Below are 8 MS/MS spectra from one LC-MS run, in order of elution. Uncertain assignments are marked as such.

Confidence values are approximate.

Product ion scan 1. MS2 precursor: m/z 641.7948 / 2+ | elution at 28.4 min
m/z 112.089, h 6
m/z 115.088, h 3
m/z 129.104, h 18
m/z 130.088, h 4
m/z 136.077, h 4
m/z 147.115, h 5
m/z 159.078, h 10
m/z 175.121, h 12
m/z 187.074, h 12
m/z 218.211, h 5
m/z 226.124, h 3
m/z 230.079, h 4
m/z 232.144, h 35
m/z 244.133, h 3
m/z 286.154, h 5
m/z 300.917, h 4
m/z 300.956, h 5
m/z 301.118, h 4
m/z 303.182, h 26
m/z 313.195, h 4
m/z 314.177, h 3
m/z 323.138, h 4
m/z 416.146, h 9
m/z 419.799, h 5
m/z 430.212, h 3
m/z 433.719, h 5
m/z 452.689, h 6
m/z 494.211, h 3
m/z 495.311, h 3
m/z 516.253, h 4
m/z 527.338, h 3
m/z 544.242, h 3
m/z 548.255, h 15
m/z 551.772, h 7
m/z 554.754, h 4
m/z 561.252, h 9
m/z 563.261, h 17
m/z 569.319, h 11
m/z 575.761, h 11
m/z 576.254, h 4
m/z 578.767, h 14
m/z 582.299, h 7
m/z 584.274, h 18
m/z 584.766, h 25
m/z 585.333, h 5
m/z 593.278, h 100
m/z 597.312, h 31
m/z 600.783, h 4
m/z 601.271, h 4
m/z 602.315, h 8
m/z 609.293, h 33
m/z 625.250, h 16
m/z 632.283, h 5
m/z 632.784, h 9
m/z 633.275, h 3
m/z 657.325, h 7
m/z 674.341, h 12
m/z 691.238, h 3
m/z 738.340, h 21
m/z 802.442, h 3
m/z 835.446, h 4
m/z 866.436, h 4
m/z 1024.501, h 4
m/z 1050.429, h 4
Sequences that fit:
  DANDKLMM(ox)DGR as its M+1 isotope (probable, 90%)
  DANDKLM(ox)MDGR as its M+1 isotope (unlikely, 5%)
Formula: C49H84N16O20S2 | Backbone bonds with an ion: 8 of 10
Assignments (best match): 175.121: y1; 232.144: y2; 494.211: y4; 625.250: y5; 738.340: y6; 866.436: y7; 433.719: y7^2; 548.255: y9^2; 187.074: b2; 301.118: b3; 416.146: b4; 544.242: b5; 657.325: b6; 1050.429: b9; 430.212: y4-CH4SO; 561.252: y5-CH4SO; 674.341: y6-CH4SO; 516.253: y9-CH4SO^2; 159.078: a2; 609.293: prec-CH4SO^2; 632.283: prec-H2O^2; 632.784: prec-NH3^2; 112.089: imm(R-NH3)

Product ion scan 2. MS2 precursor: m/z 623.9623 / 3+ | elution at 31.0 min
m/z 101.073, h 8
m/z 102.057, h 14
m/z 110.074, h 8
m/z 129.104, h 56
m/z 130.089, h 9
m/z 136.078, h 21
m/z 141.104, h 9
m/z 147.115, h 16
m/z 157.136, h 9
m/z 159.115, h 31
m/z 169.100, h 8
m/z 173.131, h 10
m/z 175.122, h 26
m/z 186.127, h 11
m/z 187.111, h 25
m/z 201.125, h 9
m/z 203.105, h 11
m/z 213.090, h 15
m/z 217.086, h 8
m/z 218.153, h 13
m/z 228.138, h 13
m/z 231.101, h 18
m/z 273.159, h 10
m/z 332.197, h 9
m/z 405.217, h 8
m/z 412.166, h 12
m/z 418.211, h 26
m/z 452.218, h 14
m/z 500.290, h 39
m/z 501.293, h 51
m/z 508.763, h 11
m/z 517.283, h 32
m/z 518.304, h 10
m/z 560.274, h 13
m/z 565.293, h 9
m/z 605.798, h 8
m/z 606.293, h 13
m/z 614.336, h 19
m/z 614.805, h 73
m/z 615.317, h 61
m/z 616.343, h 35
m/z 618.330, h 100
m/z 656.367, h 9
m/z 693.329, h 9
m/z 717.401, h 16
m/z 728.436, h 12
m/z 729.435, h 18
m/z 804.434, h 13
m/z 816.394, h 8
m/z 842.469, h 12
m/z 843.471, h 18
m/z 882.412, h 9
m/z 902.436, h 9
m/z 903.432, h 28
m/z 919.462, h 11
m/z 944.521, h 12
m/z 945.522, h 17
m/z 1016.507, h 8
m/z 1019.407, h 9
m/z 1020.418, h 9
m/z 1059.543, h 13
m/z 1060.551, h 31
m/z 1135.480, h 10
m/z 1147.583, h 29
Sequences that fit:
  (cam)-SKEQYEEDSVTVQDR (possible, 45%)
  SK(cam)EQYEEDSVTVQDR (unlikely, 25%)
  something else (unlikely, 30%)
Assignments (best match): 175.122: y1; 418.211: y3; 517.283: y4; 618.330: y5; 717.401: y6; 804.434: y7; 919.462: y8; 273.159: b2; 693.329: b5; 902.436: y8-NH3; 1135.480: b9-H2O; 101.073: imm(Q); 102.057: imm(E); 136.078: imm(Y)

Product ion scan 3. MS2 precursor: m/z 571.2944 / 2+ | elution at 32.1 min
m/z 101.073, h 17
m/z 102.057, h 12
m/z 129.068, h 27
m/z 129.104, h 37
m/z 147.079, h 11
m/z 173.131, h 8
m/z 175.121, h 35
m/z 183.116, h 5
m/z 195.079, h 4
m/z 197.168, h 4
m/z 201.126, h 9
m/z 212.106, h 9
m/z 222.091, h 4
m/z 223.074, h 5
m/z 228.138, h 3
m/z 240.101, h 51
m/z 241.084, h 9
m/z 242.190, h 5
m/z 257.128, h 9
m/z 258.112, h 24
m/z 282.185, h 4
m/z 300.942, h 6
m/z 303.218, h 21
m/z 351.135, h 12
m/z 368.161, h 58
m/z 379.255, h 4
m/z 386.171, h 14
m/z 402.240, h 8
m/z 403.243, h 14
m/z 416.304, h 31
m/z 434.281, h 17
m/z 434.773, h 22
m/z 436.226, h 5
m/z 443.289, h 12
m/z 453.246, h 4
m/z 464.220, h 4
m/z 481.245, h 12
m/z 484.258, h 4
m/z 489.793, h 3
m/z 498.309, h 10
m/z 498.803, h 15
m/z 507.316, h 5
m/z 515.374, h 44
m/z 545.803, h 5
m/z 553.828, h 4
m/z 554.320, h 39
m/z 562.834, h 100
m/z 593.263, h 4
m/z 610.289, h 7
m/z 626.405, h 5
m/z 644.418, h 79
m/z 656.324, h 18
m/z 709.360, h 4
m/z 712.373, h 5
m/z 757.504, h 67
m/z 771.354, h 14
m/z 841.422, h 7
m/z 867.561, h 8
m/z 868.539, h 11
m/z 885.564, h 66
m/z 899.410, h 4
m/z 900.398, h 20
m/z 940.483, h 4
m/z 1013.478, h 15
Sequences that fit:
  KLEN(deam)NFYGR (probable, 85%)
  something else (unlikely, 15%)
Formula: C51H76N14O16 | Precursor mass error: +15.6 ppm | Backbone bonds with an ion: 5 of 8
Assignments: 175.121: y1; 656.324: y5; 771.354: y6; 900.398: y7; 1013.478: y8; 242.190: b2; 102.057: imm(E)

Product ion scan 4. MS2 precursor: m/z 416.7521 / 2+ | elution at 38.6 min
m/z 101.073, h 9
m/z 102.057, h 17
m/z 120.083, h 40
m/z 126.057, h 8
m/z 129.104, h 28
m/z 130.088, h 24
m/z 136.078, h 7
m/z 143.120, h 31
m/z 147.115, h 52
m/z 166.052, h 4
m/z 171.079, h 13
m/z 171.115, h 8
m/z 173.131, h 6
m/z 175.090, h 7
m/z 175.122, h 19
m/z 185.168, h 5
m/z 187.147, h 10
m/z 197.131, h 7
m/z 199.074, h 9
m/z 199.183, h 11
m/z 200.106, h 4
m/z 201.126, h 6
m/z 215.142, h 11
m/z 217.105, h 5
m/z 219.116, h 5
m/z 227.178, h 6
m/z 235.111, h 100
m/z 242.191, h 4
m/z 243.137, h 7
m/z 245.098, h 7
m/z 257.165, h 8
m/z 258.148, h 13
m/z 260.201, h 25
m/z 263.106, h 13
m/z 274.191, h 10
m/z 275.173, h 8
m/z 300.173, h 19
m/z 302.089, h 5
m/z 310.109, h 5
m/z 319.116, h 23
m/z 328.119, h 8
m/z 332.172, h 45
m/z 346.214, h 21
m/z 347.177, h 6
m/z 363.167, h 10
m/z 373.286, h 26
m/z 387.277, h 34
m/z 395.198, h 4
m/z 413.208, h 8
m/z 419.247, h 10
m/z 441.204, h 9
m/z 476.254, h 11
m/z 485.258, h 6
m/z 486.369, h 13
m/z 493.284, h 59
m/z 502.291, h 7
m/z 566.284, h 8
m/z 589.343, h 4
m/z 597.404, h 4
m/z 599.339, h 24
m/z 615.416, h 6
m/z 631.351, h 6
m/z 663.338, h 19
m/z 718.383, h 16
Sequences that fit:
  ESEILIK as its M+1 isotope (confident, 99%)
Formula: C37H66N8O13 | Backbone bonds with an ion: 5 of 6 | Species: Brochothrix thermosphacta
Assignments: 147.115: y1; 260.201: y2; 373.286: y3; 486.369: y4; 615.416: y5; 129.104: y1-H2O; 130.088: y1-NH3; 242.191: y2-H2O; 597.404: y5-H2O; 199.074: b2-H2O; 328.119: b3-H2O; 441.204: b4-H2O; 102.057: a1

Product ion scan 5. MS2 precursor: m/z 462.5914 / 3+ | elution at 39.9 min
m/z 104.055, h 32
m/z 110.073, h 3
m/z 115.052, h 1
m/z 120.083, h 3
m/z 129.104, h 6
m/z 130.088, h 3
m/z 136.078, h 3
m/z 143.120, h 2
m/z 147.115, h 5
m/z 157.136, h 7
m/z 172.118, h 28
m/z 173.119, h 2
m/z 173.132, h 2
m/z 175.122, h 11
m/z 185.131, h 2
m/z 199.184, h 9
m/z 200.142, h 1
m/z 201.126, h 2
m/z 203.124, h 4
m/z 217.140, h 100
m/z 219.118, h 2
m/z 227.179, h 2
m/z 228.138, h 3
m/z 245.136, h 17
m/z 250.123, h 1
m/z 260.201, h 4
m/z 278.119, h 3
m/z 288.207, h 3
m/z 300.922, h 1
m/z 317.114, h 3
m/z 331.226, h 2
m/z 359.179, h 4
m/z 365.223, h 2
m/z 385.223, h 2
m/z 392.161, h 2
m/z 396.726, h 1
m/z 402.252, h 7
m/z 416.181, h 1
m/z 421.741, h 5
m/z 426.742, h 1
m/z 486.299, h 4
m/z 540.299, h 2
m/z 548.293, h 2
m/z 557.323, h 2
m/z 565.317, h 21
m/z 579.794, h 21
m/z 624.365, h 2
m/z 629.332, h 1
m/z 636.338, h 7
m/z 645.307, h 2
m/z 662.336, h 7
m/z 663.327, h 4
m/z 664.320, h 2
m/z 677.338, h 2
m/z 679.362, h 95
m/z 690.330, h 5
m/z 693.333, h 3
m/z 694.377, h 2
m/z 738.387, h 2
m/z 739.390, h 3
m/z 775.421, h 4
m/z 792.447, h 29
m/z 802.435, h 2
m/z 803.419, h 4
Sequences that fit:
  IISNDVWPERR as its M+1 isotope (probable, 85%)
  something else (unlikely, 15%)
Formula: C61H97N19O18 | Backbone bonds with an ion: 6 of 10
Assignments: 175.122: y1; 331.226: y2; 557.323: y4; 421.741: y6^2; 579.794: y9^2; 636.338: y10^2; 227.179: b2; 540.299: y4-NH3; 199.184: a2

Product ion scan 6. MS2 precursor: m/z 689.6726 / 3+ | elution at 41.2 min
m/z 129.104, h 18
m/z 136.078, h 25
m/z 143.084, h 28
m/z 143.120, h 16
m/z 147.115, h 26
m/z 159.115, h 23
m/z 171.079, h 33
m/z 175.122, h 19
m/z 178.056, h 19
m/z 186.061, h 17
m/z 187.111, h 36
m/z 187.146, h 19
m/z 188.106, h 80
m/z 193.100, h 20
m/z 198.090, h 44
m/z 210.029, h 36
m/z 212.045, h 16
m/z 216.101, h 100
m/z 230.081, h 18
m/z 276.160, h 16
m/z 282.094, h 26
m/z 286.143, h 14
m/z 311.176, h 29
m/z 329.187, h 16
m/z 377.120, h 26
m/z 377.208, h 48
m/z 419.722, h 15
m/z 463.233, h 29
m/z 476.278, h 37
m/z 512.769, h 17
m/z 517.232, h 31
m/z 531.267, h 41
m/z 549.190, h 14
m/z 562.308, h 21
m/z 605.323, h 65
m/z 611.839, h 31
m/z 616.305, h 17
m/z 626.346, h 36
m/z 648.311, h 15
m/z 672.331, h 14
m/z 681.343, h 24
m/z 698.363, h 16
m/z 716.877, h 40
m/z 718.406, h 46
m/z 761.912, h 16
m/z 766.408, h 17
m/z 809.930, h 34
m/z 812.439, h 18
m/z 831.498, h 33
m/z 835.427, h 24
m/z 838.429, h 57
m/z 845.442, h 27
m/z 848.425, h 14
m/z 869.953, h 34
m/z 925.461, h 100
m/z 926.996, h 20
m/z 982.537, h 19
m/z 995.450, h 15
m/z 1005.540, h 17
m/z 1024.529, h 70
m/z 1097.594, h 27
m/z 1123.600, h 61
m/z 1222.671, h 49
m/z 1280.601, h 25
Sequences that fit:
  DNM(ox)ASVAENLAVHEVHGTR as its M+1 isotope (probable, 90%)
Formula: C84H136N28O31S | Backbone bonds with an ion: 10 of 18 | Species: Brochothrix thermosphacta
Assignments: 175.122: y1; 698.363: y6; 835.427: y7; 1005.540: y9; 681.343: y12^2; 716.877: y13^2; 766.408: y14^2; 809.930: y15^2; 845.442: y16^2; 230.081: b2; 377.120: b3; 276.160: y5-H2O^2

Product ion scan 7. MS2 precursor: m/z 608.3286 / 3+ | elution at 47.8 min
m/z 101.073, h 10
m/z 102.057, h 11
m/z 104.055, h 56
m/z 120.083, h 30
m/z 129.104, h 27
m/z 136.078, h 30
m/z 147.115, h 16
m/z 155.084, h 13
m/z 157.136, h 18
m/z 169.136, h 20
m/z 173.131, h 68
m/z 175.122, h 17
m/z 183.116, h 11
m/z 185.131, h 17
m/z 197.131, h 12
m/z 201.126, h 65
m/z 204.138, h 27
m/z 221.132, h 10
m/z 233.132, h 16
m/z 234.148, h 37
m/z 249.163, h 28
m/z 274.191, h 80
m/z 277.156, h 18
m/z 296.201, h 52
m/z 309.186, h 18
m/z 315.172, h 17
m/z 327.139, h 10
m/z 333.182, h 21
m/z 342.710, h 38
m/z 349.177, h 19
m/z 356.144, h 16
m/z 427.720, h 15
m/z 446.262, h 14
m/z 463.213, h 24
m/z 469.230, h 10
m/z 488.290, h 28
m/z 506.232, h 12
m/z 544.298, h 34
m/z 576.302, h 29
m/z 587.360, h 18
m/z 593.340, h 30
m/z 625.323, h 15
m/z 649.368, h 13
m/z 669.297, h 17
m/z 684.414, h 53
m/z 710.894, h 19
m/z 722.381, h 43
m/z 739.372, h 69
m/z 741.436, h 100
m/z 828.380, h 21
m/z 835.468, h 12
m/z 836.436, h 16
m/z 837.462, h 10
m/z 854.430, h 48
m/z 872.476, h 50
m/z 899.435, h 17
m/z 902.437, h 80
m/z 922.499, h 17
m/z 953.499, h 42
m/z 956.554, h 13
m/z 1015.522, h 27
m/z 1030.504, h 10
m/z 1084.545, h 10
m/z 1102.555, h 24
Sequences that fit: unidentified

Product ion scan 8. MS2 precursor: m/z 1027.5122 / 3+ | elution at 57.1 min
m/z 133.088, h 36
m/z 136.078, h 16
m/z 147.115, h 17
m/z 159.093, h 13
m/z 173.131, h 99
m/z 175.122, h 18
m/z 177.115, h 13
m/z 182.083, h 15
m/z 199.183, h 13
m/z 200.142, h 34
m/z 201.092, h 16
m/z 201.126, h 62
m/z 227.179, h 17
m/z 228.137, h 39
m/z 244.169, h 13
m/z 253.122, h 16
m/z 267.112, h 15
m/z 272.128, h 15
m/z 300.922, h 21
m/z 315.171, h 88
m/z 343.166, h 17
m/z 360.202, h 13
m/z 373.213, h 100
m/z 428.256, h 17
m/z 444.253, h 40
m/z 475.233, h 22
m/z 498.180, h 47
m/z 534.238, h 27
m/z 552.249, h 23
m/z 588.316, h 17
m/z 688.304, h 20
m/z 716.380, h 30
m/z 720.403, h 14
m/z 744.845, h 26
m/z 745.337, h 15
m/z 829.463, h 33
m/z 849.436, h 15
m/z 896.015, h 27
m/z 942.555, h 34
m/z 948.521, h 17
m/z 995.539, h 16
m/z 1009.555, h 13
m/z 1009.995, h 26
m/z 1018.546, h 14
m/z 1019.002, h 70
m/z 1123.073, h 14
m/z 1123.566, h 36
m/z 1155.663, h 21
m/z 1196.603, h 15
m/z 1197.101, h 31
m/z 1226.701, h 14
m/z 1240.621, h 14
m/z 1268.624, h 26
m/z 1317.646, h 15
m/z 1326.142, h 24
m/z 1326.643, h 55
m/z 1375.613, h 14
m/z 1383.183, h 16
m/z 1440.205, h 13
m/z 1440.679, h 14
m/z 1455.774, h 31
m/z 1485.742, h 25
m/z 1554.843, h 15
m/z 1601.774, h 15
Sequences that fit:
  SLNLDGSFGSWTVHNSQSN(deam)VVEYLAPEK as its M+1 isotope (unlikely, 35%)
  SLNLDGSFGSWTVHN(deam)SQSNVVEYLAPEK as its M+1 isotope (unlikely, 30%)
  SLNLDGSFGSWTVHNSQSNVVEYLAPEK as its M+2 isotope (unlikely, 15%)
  SLNLDGSFGSWTVHNSQ(deam)SNVVEYLAPEK as its M+1 isotope (unlikely, 10%)
Species: Brochothrix thermosphacta
Assignments (best match): 147.115: y1; 373.213: y3; 444.253: y4; 720.403: y6; 948.521: y8; 1123.566: y20^2; 1197.101: y21^2; 1326.643: y24^2; 1383.183: y25^2; 1440.205: y26^2; 201.126: b2; 315.171: b3; 428.256: b4; 173.131: a2; 343.166: internal NLD; 136.078: imm(Y); 159.093: imm(W)

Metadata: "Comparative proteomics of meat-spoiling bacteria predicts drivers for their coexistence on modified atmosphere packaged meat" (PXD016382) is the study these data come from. Conditions of this sample: material: bacterial cells; medium: meat simulation medium; time: exponential growth phase. Proteins were cut into peptides with trypsin. Acquired on Q Exactive HF-X with HCD.